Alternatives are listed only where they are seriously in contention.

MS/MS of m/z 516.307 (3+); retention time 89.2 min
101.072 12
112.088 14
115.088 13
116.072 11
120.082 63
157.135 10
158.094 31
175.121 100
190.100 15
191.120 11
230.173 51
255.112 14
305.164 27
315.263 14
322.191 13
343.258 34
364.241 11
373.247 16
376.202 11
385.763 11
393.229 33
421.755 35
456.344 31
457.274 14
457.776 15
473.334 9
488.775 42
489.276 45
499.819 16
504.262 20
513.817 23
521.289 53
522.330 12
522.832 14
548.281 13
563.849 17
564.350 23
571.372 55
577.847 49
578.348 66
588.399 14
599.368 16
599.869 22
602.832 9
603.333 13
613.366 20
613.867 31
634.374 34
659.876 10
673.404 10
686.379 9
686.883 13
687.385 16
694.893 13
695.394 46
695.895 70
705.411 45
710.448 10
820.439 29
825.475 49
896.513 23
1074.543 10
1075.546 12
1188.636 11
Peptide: [+229.1629]-LLDRDALQAFR
Est. probability: 99%
Modifications: a TMT 6/10/11-plex tag on the N-terminus
Monoisotopic mass: 1545.8830 Da
Share of listed intensity explained: 70%
Bonds covered: 10 of 10
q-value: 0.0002
Neutral mass: 1545.899 Da
Stretches of unproven order: none
Fragment assignments:
101.072 12 imm(Q)
112.088 14 imm(R-NH3)
115.088 13 ?
116.072 11 ?
120.082 63 imm(F)
157.135 10 ?
158.094 31 y1-NH3
175.121 100 y1
190.100 15 ?
191.120 11 ?
230.173 51 tag ion
255.112 14 ?
305.164 27 y2-NH3
315.263 14 a1
322.191 13 y2
343.258 34 b1
364.241 11 b4++
373.247 16 ?
376.202 11 y3-NH3
385.763 11 ?
393.229 33 y3
421.755 35 b5++
456.344 31 b2
457.274 14 b6++
457.776 15 b6++ isotope
473.334 9 ?
488.775 42 y8++
489.276 45 y8++ isotope
499.819 16 ?
504.262 20 y4-NH3
513.817 23 b7++
521.289 53 y4
522.330 12 ?
522.832 14 ?
548.281 13 ?
563.849 17 ?
564.350 23 ?
571.372 55 b3
577.847 49 b8++
578.348 66 b8++ isotope
588.399 14 ?
599.368 16 ?
599.869 22 ?
602.832 9 y10++
603.333 13 y10++ isotope
613.366 20 b9++
613.867 31 ?
634.374 34 y5
659.876 10 ?
673.404 10 ?
686.379 9 ?
686.883 13 ?
687.385 16 ?
694.893 13 ?
695.394 46 ?
695.895 70 ?
705.411 45 y6
710.448 10 b4-NH3
820.439 29 y7
825.475 49 b5-NH3
896.513 23 b6-NH3
1074.543 10 y9-NH3
1075.546 12 y9-NH3 isotope
1188.636 11 ?

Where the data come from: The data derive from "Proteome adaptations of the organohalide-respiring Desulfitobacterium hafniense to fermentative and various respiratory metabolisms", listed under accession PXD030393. The sample was obtained from Desulfitobacterium hafniense DCB-2. Experimental condition: strain: DCB-2; material: cells; extract: OFF-Gel peptide fraction; fraction: 07. Enzyme: trypsin. The instrument in this experiment was Orbitrap Fusion Lumos; ions were fragmented by HCD.